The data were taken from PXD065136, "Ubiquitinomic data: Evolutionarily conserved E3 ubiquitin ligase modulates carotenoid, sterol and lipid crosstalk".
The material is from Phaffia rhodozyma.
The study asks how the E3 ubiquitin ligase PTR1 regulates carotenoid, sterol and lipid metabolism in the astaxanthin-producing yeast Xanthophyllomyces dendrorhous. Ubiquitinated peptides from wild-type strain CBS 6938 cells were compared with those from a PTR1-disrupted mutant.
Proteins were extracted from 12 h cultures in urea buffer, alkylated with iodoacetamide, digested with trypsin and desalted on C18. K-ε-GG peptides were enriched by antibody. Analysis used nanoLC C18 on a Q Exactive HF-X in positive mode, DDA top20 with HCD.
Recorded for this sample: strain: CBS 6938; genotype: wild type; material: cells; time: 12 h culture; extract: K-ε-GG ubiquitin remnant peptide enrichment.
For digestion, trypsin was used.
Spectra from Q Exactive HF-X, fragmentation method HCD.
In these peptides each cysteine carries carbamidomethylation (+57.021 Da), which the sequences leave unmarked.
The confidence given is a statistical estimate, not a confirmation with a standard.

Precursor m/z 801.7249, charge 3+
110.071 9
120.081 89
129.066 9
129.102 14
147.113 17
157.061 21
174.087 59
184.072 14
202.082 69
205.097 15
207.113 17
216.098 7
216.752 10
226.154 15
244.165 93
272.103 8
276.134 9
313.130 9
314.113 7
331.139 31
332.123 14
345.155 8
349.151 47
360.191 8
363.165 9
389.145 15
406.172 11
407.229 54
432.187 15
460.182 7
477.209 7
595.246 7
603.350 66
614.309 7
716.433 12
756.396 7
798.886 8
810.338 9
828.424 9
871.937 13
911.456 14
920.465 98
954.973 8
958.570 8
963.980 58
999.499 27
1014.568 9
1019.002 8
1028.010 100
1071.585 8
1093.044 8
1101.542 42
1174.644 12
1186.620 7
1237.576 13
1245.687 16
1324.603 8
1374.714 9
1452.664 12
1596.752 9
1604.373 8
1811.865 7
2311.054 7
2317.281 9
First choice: NSFGASPSGSHEASEK(gg)LPVYPK - firm, 99%
Intensity explained: 83%
Bond coverage: 17 of 21
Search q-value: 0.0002
From protein: cAMP-dependent protein kinase regulatory subunit (A0A0F7STA5)
Residues: 187-208
Species: Phaffia rhodozyma
Observed mass: 2402.153 Da
Residues whose order the peaks leave open: N1-S2, G9-S10, S14-E15, P18-V19
Labelled peaks: 147.113 y1 | 244.165 y2 | 407.229 y3 | 603.350 y5 | 716.433 y6 | 958.570 y7 | 1174.644 y9 | 1245.687 y10 | 1374.714 y11 | 756.396 y12²⁺ | 828.424 y14²⁺ | 871.937 y15²⁺ | 920.465 y16²⁺ | 963.980 y17²⁺ | 999.499 y18²⁺ | 1028.010 y19²⁺ | 1101.542 y20²⁺ | 202.082 b2 | 349.151 b3 | 406.172 b4 | 477.209 b5 | 129.102 y1-H2O | 226.154 y2-H2O | 911.456 y16-H2O²⁺ | 954.973 y17-H2O²⁺ | 1019.002 y19-H2O²⁺ | 184.072 b2-H2O | 331.139 b3-H2O | 332.123 b3-NH3 | 389.145 b4-NH3 | 460.182 b5-NH3 | 174.087 a2 | 129.066 internal GA | 205.097 internal FG | 216.098 internal GAS | 276.134 internal FGA | 360.191 internal PVY | 363.165 internal SFGA | 595.246 internal PSGSHE | 110.071 immonium H | 120.081 immonium F